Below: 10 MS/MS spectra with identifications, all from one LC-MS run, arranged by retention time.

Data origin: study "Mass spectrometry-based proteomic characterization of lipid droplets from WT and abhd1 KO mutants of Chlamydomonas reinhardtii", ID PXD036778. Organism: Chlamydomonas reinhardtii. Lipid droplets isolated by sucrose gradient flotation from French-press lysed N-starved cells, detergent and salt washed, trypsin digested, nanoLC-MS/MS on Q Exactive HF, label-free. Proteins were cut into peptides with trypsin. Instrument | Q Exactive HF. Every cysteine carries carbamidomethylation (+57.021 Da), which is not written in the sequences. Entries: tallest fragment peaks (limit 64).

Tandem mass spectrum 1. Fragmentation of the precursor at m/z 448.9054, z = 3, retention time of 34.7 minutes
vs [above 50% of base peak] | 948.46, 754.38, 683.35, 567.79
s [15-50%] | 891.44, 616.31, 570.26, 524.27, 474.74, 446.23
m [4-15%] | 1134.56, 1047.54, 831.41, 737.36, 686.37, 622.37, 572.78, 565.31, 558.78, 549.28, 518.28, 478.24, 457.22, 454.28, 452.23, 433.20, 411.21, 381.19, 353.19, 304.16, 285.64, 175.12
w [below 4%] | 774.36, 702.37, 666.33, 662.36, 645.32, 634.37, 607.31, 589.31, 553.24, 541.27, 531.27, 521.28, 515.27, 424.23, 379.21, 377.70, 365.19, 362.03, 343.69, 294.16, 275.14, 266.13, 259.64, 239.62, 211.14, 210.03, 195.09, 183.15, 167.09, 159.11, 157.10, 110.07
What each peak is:
- 175.12: y1 +R
- 304.16: y2 +E
- 433.20: y3 +E
- 570.26: y4 +H
- 285.64: y4 2+
- 683.35: y5 +L
- 754.38: y6 +A
- 377.70: y6 2+
- 891.44: y7 +H
- 446.23: y7 2+
- 948.46: y8 +G
- 474.74: y8 2+
- 1047.54: y9 +V
- 524.27: y9 2+
- 1134.56: y10 +S
- 567.79: y10 2+
- 616.31: y11 2+ +P
- 411.21: y11 3+
- 211.14: b2 +LP
- 662.36: b7
- 521.28: b10 2+ +LHE
- 553.24: y4-NH3
- 737.36: y6-NH3
- 515.27: y9-H2O 2+
- 558.78: y10-H2O 2+
- 607.31: y11-H2O 2+
- 183.15: a2
- 634.37: a7
- 157.10: internal VG
- 195.09: internal GH
- 266.13: internal GHA
- 294.16: internal VGH
- 365.19: internal VGHA
- 379.21: internal GHAL
- 381.19: internal SVGH
- 478.24: internal PSVGH
- 549.28: internal PSVGHA
- 110.07: imm H
Likeliest peptide: LPSVGHALHEER - 0.99

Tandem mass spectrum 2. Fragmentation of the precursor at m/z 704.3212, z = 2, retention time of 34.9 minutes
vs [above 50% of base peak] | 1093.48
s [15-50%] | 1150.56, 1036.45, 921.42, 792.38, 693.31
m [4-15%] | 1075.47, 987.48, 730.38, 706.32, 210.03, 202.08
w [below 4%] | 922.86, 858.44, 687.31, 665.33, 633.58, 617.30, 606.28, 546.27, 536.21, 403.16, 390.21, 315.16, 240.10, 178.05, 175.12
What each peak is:
- 175.12: y1 +R
- 390.21: y4 +SAG
- 606.28: y6 +SE
- 693.31: y7 +S
- 792.38: y8 +V
- 921.42: y9 +E
- 1036.45: y10 +D
- 1093.48: y11 +G
- 202.08: b2 +SN
- 315.16: b3 +I
- 1075.47: y11-H2O
Likeliest peptide: SNIGDEVSSESAGR - 0.99

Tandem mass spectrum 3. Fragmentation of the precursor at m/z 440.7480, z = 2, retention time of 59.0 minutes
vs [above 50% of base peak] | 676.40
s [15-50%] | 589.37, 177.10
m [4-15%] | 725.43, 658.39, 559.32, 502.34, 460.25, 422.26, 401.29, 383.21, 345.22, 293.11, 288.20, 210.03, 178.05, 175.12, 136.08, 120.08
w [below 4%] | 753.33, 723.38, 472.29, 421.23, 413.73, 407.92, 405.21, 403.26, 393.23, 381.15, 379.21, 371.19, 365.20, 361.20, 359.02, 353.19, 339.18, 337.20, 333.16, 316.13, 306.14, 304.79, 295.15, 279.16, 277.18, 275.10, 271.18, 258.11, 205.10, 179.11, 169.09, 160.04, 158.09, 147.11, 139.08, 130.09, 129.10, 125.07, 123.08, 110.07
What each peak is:
- 175.12: y1 +R
- 288.20: y2 +L
- 401.29: y3 +I
- 502.34: y4 +T
- 589.37: y5 +S
- 676.40: y6 +S
- 205.10: b2 +GF
- 158.09: y1-NH3
- 271.18: y2-NH3
- 658.39: y6-H2O
- 177.10: a2
- 120.08: imm F
Likeliest peptide: GFSSTILR - 0.99

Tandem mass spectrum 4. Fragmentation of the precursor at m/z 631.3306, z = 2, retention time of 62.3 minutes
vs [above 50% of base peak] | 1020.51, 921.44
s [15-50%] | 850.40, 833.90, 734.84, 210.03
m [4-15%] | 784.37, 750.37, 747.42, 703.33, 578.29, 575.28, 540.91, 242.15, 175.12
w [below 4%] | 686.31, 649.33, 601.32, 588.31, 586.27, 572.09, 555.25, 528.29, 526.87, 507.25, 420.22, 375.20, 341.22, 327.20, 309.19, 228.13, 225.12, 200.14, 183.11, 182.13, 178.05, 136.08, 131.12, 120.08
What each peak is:
- 175.12: y1 +R
- 375.20: y3 +AE
- 575.28: y5 +AE
- 703.33: y6 +Q
- 850.40: y7 +F
- 921.44: y8 +A
- 1020.51: y9 +V
- 242.15: b2 +LQ
- 341.22: b3 +V
- 686.31: y6-NH3
- 225.12: b2-NH3
- 200.14: internal QV-CO
- 228.13: internal QV
- 120.08: imm F
Likeliest peptide: LQVAFQAEAER - 0.99

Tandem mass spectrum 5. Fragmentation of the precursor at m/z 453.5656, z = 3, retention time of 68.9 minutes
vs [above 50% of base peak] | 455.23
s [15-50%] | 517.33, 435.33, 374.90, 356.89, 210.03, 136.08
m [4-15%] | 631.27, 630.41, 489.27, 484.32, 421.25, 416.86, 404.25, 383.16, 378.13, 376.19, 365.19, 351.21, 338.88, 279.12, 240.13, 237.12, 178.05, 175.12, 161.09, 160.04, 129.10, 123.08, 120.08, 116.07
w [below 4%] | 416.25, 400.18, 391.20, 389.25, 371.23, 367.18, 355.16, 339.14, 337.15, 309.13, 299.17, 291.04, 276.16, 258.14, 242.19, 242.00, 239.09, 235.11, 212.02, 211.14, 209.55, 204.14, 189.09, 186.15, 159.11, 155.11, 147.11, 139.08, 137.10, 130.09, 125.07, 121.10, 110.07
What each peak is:
- 147.11: y1 +K
- 276.16: y2 +E
- 404.25: y3 +K
- 517.33: y4 +I
- 630.41: y5 +I
- 389.25: y6 2+ +F
- 189.09: b2 +ST
- 129.10: y1-H2O
- 130.09: y1-NH3
- 258.14: y2-H2O
- 161.09: a2
- 120.08: imm F
- 136.08: imm Y
Likeliest peptide: STYDDFIIKEK - 0.99

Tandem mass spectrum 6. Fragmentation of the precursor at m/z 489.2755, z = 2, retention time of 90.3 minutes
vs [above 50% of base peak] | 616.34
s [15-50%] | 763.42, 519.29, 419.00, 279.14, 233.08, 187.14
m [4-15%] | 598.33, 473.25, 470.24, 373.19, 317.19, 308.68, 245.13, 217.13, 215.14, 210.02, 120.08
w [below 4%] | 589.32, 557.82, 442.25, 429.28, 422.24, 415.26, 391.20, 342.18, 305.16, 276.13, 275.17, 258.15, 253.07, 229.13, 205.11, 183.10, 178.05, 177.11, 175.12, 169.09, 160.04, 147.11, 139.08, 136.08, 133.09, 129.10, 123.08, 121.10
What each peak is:
- 147.11: y1 +K
- 275.17: y2 +Q
- 422.24: y3 +F
- 519.29: y4 +P
- 616.34: y5 +P
- 308.68: y5 2+
- 763.42: y6 +F
- 215.14: b2 +TL
- 129.10: y1-H2O
- 258.15: y2-NH3
- 187.14: a2
- 217.13: internal FP-CO
- 245.13: internal FP
- 276.13: internal FQ
- 342.18: internal FPP
- 373.19: internal PFQ
- 470.24: internal PPFQ
- 120.08: imm F
Likeliest peptide: TLFPPFQK - 0.99

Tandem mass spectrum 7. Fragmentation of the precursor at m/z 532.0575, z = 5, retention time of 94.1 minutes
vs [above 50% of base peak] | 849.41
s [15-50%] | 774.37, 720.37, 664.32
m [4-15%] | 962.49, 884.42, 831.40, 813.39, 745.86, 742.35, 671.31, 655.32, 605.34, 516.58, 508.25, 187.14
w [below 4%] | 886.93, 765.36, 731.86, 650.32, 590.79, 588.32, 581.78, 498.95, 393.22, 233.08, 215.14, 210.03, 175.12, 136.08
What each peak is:
- 175.12: y1 +R
- 393.22: y3 +AF
- 508.25: y4 +D
- 671.31: y5 +Y
- 742.35: y6 +A
- 813.39: y7 +A
- 884.42: y8 +A
- 590.79: b11 2+
- 664.32: b12 2+ +F
- 745.86: b13 2+ +Y
- 774.37: b14 2+ +G
- 516.58: b14 3+
- 886.93: b16 2+ +PQ
- 581.78: b11-H2O 2+
- 655.32: b12-H2O 2+
- 765.36: b14-H2O 2+
- 136.08: imm Y
Likeliest peptide: KGDDHAARLESFYGPQAAAYDAFR - 0.90

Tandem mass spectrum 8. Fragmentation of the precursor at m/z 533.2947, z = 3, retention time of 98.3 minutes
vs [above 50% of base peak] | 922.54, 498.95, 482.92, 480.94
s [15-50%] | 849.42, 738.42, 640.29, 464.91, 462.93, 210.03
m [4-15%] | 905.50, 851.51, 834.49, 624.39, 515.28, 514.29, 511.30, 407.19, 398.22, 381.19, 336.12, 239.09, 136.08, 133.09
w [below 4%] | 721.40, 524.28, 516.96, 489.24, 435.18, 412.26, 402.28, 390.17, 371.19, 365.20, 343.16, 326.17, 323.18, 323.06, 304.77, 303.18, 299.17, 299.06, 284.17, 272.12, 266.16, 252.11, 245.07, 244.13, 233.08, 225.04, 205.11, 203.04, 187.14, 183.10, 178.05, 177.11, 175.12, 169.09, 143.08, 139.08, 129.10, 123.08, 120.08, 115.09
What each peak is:
- 284.17: y2 +HK
- 398.22: y3 +N
- 511.30: y4 +I
- 624.39: y5 +L
- 738.42: y6 +N
- 851.51: y7 +I
- 922.54: y8 +A
- 143.08: b2 +AA
- 129.10: y1-H2O
- 266.16: y2-H2O
- 381.19: y3-NH3
- 721.40: y6-NH3
- 834.49: y7-NH3
- 905.50: y8-NH3
- 115.09: a2
- 272.12: internal GDV
- 299.17: internal AIN
- 336.12: internal YGD
- 365.20: internal INH
- 371.19: internal GDVV
- 412.26: internal AINL
- 435.18: internal YGDV
- 136.08: imm Y
Likeliest peptide: AAYGDVVAINLINHK - 0.99

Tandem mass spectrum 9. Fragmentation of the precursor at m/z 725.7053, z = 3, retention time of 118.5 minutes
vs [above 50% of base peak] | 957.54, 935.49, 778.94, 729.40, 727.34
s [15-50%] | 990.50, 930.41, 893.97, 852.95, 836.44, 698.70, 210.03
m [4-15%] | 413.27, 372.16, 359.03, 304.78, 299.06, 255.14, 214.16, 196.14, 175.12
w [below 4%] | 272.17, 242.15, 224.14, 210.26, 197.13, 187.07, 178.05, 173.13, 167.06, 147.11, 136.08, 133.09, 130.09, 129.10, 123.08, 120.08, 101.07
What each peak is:
- 175.12: y1 +R
- 272.17: y2 +P
- 957.54: y9
- 729.40: y13 2+
- 778.94: y14 2+ +V
- 836.44: y15 2+ +D
- 893.97: y16 2+ +D
- 242.15: b2 +QL
- 255.14: y2-NH3
- 224.14: b2-H2O
- 372.16: b3-NH3
- 101.07: a1
- 214.16: a2
- 197.13: internal VP
- 120.08: imm F
Likeliest peptide: QLM[+15.9949]DDVCALRPTLFAGVPR - 0.90

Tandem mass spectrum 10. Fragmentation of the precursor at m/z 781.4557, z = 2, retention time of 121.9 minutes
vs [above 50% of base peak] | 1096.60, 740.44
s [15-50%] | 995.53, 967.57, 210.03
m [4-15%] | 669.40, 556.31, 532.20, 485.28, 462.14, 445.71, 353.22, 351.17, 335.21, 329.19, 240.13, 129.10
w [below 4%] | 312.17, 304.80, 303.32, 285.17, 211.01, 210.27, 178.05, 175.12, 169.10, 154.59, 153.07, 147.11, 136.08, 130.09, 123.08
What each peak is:
- 175.12: y1 +R
- 329.19: y3 +PG
- 485.28: y5 +GV
- 556.31: y6 +A
- 669.40: y7 +L
- 335.21: y7 2+
- 740.44: y8 +A
- 967.57: y10 +NI
- 1096.60: y11 +E
- 240.13: b2 +[-17.0265]-QK
- 353.22: b3 +L
- 312.17: y3-NH3
Likeliest peptide: [-17.0265]-QKLIENIALAGVPGR - 0.99